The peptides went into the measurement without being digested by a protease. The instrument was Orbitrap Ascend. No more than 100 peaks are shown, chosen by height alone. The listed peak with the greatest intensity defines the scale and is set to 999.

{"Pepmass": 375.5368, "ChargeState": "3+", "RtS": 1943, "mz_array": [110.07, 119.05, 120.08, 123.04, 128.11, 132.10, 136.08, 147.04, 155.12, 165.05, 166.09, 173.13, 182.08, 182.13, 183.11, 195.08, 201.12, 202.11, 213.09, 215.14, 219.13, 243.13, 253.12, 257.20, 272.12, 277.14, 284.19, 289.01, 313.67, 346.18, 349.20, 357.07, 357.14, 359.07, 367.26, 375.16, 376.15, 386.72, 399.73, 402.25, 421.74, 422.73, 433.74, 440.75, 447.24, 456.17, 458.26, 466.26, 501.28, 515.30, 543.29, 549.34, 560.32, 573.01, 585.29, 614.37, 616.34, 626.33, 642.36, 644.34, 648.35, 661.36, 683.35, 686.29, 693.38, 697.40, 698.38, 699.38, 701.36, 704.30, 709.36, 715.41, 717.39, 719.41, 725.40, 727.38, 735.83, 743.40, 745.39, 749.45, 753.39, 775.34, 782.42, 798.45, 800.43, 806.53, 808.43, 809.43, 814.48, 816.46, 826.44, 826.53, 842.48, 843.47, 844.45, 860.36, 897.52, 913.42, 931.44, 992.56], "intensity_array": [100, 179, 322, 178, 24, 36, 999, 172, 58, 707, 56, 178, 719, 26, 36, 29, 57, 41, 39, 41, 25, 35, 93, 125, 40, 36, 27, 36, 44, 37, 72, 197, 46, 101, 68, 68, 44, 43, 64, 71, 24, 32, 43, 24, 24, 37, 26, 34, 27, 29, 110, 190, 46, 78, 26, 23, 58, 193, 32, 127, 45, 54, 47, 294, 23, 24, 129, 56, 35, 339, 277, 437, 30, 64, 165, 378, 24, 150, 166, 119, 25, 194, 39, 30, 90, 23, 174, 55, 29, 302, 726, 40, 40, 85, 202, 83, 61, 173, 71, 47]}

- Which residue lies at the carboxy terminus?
  Y, tyrosine.

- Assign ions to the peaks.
  y1 +Y (182.08), b4 (543.29), b5 +T (644.34), b6 +V (743.40), b7 +T (844.45), b7 2+ (422.73), b5-H2O (626.33), b5-H2O 2+ (313.67), b6-H2O (725.40), b7-H2O (826.44), a4 (515.30), a5 (616.34), a6 (715.41), a7 (816.46), immonium Y (136.08)

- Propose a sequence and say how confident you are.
  RKEETVTVY (near certain, 99%)

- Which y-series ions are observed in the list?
  y1.

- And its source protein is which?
  Uridine-cytidine kinase 2 (UCK2, Q9BZX2), residues 119 to 127.

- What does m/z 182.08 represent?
  Peak at m/z 182.08, assigned y1: the last residue (Y), charge 1+.

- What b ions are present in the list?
  b4, b5, b6 and b7.